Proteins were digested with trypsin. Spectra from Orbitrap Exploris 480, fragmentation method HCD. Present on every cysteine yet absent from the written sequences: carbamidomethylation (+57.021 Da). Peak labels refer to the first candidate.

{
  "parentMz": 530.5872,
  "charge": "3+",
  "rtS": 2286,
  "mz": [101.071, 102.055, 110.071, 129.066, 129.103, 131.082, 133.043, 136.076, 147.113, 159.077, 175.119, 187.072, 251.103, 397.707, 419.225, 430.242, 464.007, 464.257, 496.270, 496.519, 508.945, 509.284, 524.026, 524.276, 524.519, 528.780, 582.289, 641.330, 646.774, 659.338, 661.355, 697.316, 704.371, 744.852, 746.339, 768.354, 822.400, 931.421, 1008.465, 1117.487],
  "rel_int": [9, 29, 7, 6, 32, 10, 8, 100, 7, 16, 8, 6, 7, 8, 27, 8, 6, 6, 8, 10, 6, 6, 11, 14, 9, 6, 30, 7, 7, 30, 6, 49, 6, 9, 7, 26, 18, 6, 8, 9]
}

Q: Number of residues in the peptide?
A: Peptide length = 15 residues.

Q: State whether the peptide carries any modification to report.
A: No reportable modification.

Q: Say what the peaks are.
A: y1+ 147.11, y4+ 419.23, y5+ 582.29, y6+ 697.32, y7+ 768.35, y8+ 931.42, y10+ 1117.49, y14++ 744.85, b2+ 159.08, b7+ 659.34, b8+ 822.40, b10+ 1008.47, y1-H2O+ 129.10, b7-H2O+ 641.33, a2+ 131.08, internal-GE 187.07, immonium Q 101.07, immonium E 102.06, immonium Y 136.08

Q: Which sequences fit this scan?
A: TGSKVGEYADYGSQK
Estimated probability: 99%